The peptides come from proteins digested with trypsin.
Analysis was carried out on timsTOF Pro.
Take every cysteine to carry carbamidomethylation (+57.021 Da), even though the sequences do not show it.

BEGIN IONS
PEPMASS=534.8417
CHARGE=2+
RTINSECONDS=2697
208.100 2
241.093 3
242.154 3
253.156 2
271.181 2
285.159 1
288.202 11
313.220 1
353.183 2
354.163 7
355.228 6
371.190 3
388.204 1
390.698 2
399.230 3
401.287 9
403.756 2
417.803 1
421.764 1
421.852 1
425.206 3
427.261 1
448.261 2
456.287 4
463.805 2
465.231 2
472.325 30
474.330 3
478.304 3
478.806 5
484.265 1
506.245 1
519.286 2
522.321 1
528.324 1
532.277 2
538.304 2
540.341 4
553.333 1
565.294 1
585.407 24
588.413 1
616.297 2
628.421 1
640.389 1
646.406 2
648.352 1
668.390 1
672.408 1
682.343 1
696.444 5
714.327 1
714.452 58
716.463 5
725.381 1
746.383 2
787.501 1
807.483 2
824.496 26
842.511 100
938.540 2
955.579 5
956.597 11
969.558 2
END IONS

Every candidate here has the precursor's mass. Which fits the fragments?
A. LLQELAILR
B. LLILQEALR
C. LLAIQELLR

A, namely LLQELAILR. Matched b and y ions: 11 for A, 5 for B and 7 for C.

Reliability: 99%
Peak identities:
* 842.511 = y7
* 714.452 = y6
* 472.325 = y4
* 824.496 = y7-H2O
* 585.407 = y5
* 288.202 = y2
* 401.287 = y3
* 355.228 = b3
* 696.444 = y6-H2O
* 955.579 = y8
* 478.304 = y8²⁺
* 371.190 = internal LQE
* 353.183 = internal LQE-H2O
* 271.181 = y2-NH3
* 421.764 = y7²⁺
* 668.390 = b6